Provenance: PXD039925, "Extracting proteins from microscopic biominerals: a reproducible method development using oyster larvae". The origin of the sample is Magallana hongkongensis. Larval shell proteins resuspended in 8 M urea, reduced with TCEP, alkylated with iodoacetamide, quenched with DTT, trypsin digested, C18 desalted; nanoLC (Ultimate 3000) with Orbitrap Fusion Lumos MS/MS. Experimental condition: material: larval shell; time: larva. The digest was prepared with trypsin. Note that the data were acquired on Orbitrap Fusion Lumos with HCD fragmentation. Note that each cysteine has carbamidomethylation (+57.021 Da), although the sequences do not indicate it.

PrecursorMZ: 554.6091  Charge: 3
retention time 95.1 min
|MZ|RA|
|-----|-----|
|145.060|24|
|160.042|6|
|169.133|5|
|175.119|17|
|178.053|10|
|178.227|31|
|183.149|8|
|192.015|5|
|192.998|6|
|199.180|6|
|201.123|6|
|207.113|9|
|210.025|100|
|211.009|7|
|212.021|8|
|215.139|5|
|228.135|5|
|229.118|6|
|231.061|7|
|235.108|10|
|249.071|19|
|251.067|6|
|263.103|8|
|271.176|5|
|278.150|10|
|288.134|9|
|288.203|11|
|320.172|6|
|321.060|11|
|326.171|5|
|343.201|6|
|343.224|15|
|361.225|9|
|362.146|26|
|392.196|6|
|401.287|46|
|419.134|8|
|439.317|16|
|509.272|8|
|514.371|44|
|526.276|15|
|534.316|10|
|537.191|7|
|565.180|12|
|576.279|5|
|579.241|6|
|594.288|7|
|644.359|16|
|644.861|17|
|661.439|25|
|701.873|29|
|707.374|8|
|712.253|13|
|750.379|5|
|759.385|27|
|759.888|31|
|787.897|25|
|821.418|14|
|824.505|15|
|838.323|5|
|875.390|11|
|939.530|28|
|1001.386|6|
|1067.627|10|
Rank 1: SGN[+0.9840]N[+0.9840]GYKDYFLLLR - 99%
Formula: C76H112N18O24
Calculated mass: 1660.8097 Da
Share of listed intensity explained: 45%
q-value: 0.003
Measured neutral mass: 1660.805 Da
Order not shown by the fragments: G5-Y6
Assignments: 175.119: y1; 288.203: y2; 401.287: y3; 514.371: y4; 661.439: y5; 824.505: y6; 939.530: y7; 1067.627: y8; 534.316: y8^2+; 644.359: y10^2+; 701.873: y11^2+; 759.385: y12^2+; 787.897: y13^2+; 145.060: b2; 838.323: b8; 1001.386: b9; 271.176: y2-NH3; 750.379: y12-H2O^2+; 231.061: internal N[+0.9840]N[+0.9840]; 644.861: y10^2+ isotope; 759.888: y12^2+ isotope